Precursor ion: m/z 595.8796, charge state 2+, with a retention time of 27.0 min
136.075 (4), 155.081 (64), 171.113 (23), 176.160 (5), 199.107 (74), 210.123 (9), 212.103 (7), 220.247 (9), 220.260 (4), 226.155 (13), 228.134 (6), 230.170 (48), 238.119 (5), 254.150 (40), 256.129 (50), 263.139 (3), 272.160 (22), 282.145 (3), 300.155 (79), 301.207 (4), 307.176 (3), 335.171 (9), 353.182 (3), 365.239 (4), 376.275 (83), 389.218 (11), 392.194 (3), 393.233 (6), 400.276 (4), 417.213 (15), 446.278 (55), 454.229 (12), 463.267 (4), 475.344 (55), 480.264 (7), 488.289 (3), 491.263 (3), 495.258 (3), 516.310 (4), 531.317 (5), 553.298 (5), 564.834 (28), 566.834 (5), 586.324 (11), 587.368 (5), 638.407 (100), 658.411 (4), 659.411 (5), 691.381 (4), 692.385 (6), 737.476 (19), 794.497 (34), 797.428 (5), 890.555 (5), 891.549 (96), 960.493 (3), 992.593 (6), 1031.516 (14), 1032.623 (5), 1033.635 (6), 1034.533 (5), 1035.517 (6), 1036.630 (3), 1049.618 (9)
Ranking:
  [+229.1629]-ANSISLK[+229.1629], probability 80%
Observed mass: 1189.745 Da
Annotated peaks: 376.275 = y1; 230.170 = cleaved tag; 587.368 = prec-NH3++; 890.555 = y6; 301.207 = b1

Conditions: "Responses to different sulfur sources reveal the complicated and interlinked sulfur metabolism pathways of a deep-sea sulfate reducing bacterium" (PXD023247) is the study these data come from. The sample was sourced from Oceanidesulfovibrio marinus. Sample conditions: run type: fraction series; strain: CS1; material: cells. Proteins were digested with trypsin. Run on Q Exactive Plus, fragmented with HCD.